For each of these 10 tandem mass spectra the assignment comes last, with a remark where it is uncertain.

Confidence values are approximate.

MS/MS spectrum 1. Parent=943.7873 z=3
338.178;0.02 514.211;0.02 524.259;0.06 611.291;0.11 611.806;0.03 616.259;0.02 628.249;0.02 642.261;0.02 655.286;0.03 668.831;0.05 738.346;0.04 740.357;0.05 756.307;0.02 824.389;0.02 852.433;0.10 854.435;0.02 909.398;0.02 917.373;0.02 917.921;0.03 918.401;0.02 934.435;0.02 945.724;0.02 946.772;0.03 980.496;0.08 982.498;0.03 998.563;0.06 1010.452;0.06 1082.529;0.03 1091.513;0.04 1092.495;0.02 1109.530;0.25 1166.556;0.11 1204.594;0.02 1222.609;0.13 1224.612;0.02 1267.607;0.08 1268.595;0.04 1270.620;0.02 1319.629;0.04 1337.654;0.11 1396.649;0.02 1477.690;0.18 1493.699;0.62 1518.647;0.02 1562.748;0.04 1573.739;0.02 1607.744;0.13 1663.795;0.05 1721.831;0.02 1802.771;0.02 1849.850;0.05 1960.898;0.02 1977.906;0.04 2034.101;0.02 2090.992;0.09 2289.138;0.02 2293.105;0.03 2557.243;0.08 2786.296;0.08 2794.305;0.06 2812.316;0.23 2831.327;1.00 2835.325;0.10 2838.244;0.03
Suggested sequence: GAFNFDKETVINPETGEQIQSWYR [99%]
Molecular formula: C127H185N33O41; Matched intensity: 49%; From protein: Dipeptidyl peptidase 3 (Dpp3, Q99KK7); Location: 467-490
Labelled peaks:
- 1493.699: y(12)
- 1109.530: b(10)
- 1607.744: y(13)
- 1222.609: b(11)
- 1166.556: y(9)
- 611.291: y(4)
- 852.433: y(6)
- 2090.992: b(19)
- 1267.607: y(10)
- 980.496: y(7)
- 1010.452: b(9)
- 524.259: y(3)
- 668.831: b(12)^2
- 1849.850: b(17)
- 1663.795: b(15)
- 1091.513: b(10)-18
- 1562.748: b(14)
- 1977.906: b(18)
- 738.346: y(12)-18^2
- 1319.629: b(12)-17
- 1268.595: y(21)-18^2
- 611.806: b(11)^2
- 2293.105: y(19)
- 1204.594: b(11)-18
- 909.398: b(8)
- 514.211: int PETGE
- 338.178: y(2)
- 1396.649: y(11)
- 1092.495: b(10)-17
- 1960.898: b(18)-17

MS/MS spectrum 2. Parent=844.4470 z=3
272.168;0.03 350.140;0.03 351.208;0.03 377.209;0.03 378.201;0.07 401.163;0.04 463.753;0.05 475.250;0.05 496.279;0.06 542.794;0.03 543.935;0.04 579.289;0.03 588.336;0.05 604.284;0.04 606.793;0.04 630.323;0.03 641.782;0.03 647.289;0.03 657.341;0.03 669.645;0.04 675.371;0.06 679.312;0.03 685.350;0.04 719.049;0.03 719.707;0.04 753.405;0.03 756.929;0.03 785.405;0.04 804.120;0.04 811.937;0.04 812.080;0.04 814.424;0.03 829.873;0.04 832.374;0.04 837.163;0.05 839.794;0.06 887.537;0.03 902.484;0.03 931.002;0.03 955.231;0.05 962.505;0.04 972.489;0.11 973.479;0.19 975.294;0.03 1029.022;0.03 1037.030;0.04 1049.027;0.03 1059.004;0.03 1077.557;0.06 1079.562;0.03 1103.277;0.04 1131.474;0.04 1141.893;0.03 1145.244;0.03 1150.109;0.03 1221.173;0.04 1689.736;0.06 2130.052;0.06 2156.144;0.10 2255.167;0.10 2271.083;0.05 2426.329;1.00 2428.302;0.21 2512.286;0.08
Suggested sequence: IYTPIPSVQLMGTGFHFLAGEPR [90%]
Molecular formula: C118H179N29O31S; Matched intensity: 13%; From protein: Complement component C6 (C6, E9Q6D8); Location: 183-205
Labelled peaks:
- 972.489: y(18)^2
- 2255.167: y(21)
- 378.201: b(3)
- 1077.557: y(20)^2
- 475.250: b(4)
- 588.336: b(5)
- 463.753: y(8)^2
- 272.168: y(2)
- 1029.022: y(19)^2

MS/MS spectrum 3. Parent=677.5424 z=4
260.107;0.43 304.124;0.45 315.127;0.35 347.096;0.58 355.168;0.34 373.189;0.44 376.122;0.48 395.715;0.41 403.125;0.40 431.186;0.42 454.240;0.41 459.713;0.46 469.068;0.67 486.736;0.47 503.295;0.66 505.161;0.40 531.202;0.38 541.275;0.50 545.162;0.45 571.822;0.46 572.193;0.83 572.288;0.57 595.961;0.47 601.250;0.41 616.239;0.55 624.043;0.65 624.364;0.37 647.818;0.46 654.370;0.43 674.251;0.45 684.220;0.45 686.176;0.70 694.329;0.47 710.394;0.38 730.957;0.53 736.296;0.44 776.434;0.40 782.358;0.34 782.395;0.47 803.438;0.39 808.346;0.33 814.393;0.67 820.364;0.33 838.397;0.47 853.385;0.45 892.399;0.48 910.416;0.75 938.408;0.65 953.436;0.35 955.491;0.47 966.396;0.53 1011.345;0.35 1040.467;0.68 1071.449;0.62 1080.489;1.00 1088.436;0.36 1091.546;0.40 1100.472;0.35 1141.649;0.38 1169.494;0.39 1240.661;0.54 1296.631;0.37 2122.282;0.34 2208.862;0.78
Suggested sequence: C(cam)VLKPGFTC(cam)VEGEC(cam)C(cam)ESC(cam)QMKK [60%]
Labelled peaks:
- 910.416: y(7)
- 892.399: y(7)-18
- 694.329: y(5)
- 736.296: y(18)^3
- 373.189: b(3)
- 260.107: b(2)

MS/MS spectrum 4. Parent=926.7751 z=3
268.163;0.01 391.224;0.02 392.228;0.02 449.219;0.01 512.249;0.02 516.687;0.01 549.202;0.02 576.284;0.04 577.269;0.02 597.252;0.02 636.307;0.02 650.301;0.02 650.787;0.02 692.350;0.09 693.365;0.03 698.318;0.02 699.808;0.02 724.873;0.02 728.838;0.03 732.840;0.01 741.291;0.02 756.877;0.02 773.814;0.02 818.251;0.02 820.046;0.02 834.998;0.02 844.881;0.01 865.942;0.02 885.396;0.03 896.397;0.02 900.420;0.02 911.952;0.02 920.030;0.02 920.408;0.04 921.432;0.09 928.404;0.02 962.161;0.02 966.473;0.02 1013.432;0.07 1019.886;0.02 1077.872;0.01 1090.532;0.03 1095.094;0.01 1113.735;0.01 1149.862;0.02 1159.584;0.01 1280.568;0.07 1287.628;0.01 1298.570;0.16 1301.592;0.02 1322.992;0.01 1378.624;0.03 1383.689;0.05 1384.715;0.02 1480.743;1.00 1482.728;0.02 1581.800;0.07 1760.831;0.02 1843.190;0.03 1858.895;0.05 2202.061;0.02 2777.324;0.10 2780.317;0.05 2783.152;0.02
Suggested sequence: AGGPKPC(cam)SEEPSTPPPVAVGTGEPGGSMK [90%]
Molecular formula: C117H188N32O42S2; Matched intensity: 64%; From protein: Smoothelin (Smtn, Q921U8); Location: 428-456
Labelled peaks:
- 1480.743: y(16)
- 1298.570: b(13)
- 921.432: b(19)-17^2
- 692.350: y(15)^2
- 1013.432: b(10)
- 1280.568: b(13)-18
- 1581.800: y(17)
- 1858.895: b(19)
- 1383.689: y(15)
- 920.408: y(10)
- 576.284: y(6)
- 1090.532: y(12)
- 650.301: b(7)-18
- 698.318: b(14)^2
- 268.163: int PVA

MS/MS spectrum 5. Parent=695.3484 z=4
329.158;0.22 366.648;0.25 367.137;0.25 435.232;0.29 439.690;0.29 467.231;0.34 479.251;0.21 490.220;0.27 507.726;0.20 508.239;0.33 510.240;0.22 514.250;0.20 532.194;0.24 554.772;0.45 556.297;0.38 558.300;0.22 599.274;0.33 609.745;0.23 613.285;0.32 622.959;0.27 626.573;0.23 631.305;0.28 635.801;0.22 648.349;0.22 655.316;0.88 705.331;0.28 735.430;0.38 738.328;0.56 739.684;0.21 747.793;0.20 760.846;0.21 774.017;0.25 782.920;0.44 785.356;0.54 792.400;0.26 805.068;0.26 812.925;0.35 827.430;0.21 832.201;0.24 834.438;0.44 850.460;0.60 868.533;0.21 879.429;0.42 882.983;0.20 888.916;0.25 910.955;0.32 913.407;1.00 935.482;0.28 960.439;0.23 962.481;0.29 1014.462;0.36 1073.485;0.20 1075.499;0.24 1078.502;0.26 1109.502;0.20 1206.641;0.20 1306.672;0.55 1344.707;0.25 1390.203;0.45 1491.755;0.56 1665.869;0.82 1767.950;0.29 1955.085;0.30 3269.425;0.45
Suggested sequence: FEHLQEETVTDKDLDKDSLQLFK [90%]
Molecular formula: C123H192N30O43; Matched intensity: 25%; From protein: Calpain-11 (Capn11, Q6J756); Location: 531-553
Labelled peaks:
- 913.407: b(7)
- 655.316: b(5)
- 1665.869: y(14)
- 850.460: y(7)
- 782.920: y(13)^2
- 735.430: y(6)
- 1014.462: b(8)
- 599.274: b(10)-17^2
- 882.983: y(15)^2
- 507.726: b(8)^2

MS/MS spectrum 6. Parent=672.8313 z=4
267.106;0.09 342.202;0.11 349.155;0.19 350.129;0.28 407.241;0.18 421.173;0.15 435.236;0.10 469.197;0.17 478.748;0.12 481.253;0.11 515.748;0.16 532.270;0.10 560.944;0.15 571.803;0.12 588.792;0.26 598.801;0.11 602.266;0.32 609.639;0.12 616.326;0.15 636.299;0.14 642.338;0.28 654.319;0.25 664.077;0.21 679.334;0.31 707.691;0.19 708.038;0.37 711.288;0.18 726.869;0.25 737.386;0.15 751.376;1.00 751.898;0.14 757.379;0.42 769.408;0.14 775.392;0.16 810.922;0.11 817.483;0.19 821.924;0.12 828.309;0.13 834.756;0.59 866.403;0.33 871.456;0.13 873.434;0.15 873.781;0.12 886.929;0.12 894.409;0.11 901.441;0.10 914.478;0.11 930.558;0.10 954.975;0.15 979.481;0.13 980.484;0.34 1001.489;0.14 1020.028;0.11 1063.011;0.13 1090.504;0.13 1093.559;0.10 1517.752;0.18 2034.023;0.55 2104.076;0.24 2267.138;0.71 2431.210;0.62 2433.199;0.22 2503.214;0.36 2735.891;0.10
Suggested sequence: ADAYFSPIHSQLEHLLDPSSFTGR [90%]
Molecular formula: C121H178N32O38; Matched intensity: 31%; From protein: Adenylosuccinate lyase (Adsl, P54822); Location: 429-452
Labelled peaks:
- 751.376: y(7)
- 2431.210: y(21)
- 834.756: y(22)^3
- 2034.023: y(18)
- 866.403: y(8)
- 654.319: y(6)
- 2104.076: y(19)-17
- 707.691: y(19)^3
- 421.173: b(4)
- 979.481: y(9)
- 342.202: int LLD
- 435.236: int SPIH

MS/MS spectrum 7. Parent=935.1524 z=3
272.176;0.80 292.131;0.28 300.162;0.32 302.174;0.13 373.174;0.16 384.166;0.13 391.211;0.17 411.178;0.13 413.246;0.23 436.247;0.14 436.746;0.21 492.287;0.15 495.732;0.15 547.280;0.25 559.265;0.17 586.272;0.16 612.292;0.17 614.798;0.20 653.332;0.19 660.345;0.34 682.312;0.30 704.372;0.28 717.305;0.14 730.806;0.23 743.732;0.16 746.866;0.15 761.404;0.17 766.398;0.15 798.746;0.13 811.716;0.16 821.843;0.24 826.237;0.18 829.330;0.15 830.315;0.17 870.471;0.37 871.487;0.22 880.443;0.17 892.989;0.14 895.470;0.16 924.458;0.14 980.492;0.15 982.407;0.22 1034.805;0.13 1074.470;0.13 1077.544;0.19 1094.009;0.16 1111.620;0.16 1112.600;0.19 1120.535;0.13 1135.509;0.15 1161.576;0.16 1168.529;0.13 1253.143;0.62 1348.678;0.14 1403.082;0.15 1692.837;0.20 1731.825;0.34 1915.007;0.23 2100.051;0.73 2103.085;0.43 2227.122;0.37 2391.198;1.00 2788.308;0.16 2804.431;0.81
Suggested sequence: WLLYQGGANSAITTDTGALPIHYAAAK [90%]
Molecular formula: C128H195N33O38; Matched intensity: 32%; From protein: Espin (Espn, Q9ET47); Location: 122-148
Labelled peaks:
- 2391.198: y(24)
- 272.176: a(2)
- 2100.051: y(22)
- 870.471: y(8)
- 1731.825: b(17)-18
- 660.345: y(6)
- 704.372: b(5)
- 1915.007: y(19)
- 1692.837: b(16)
- 761.404: b(6)
- 1111.620: y(11)
- 1161.576: b(11)
- 492.287: y(9)^2

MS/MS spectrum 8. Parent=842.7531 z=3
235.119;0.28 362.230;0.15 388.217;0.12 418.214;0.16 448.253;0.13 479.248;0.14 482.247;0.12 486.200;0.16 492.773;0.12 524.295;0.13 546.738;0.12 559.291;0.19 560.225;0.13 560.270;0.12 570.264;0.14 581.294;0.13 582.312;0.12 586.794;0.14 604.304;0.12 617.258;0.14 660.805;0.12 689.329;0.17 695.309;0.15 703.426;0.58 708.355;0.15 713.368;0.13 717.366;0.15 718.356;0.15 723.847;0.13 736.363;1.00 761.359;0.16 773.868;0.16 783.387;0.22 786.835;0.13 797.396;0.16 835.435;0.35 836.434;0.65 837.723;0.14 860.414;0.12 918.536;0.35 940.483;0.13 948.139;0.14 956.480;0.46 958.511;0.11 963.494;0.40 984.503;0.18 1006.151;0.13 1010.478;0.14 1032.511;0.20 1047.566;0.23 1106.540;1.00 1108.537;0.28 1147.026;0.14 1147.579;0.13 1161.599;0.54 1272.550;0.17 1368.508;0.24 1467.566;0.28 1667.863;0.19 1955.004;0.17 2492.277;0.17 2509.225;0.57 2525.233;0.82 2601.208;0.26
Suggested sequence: HPSVESVVQC(cam)EIDEDVIEVSKK [90%]
Molecular formula: C107H176N28O40S; Matched intensity: 26%; From protein: Spermidine synthase (Srm, Q64674); Location: 114-135
Labelled peaks:
- 736.363: b(7)
- 703.426: y(6)
- 1161.599: y(10)
- 963.494: b(9)
- 835.435: b(8)
- 235.119: b(2)
- 773.868: y(13)-17^2
- 418.214: b(8)^2
- 718.356: b(7)-18
- 581.294: y(10)^2
- 482.247: b(9)^2

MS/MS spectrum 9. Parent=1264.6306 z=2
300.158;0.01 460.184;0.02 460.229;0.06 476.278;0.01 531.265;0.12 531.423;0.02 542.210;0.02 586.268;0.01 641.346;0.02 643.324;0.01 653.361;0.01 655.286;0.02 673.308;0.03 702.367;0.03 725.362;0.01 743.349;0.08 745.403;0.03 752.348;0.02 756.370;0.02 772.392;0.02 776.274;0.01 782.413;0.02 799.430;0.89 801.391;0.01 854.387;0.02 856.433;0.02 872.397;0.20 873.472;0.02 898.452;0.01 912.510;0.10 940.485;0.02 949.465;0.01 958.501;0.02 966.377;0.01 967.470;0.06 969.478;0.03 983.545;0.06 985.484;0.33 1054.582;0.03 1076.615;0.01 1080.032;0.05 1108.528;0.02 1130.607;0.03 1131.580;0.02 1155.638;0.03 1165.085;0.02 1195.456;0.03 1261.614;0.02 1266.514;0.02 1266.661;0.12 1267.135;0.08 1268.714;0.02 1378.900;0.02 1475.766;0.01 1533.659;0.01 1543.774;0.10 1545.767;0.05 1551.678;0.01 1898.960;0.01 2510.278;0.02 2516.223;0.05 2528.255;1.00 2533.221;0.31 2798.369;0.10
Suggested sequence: AQLSDDLEIPC(cam)GVSAVQTIAPMGR [90%]
Molecular formula: C106H178N30O37S2; Matched intensity: 47%; From protein: Cilia- and flagella-associated protein 161 (Cfap161, Q6P8Y0); Location: 102-125
Labelled peaks:
- 2528.255: prec
- 985.484: b(9)
- 872.397: b(8)
- 531.265: y(5)
- 1543.774: y(15)
- 743.349: b(7)
- 460.229: y(4)
- 967.470: b(9)-18
- 1130.607: y(11)
- 745.403: y(7)
- 1165.085: y(22)^2
- 772.392: y(15)^2
- 854.387: b(8)-18
- 1108.528: y(21)^2
- 856.433: y(8)-17
- 873.472: y(8)
- 1898.960: y(18)

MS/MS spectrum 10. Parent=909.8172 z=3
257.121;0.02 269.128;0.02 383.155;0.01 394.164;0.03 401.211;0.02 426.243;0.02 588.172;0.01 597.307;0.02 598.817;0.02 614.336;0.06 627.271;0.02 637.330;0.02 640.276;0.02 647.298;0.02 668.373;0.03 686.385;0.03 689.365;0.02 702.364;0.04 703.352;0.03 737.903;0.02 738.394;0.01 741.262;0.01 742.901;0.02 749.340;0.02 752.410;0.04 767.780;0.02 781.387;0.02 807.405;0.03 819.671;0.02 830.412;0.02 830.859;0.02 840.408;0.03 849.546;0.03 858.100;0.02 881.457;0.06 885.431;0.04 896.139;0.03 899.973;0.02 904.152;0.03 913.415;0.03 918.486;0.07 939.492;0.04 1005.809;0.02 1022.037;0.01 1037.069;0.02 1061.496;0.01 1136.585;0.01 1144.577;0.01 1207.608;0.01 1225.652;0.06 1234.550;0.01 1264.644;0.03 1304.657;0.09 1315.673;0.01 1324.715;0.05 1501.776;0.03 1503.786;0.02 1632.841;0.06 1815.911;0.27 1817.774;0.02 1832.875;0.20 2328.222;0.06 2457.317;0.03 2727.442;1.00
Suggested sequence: ATVQGAQHVFQHVVPQEGKPVTNQK [90%]
Molecular formula: C120H191N37O36; Matched intensity: 47%; From protein: Bleomycin hydrolase (Blmh, Q8R016); Location: 44-68
Labelled peaks:
- 2727.442: prec
- 1304.657: b(12)
- 918.486: y(16)^2
- 1225.652: y(11)
- 2328.222: y(21)
- 1324.715: y(12)
- 702.364: b(13)^2
- 904.152: prec-17^3
- 686.385: y(6)
- 668.373: y(6)-18
- 742.901: b(14)-18^2

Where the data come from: Taxon: Mus musculus. The study asks how loss of the transmembrane protein TMEM232 causes immotile, malformed sperm and male infertility in mice. Sperm from caudal epididymides of three Tmem232 knockout and three wild-type adult mice were compared by TMT-labelled quantitative proteomics. Protease for the digest: trypsin. These spectra were measured on timsTOF Pro. Note that fragments of known charge are reported as if singly charged.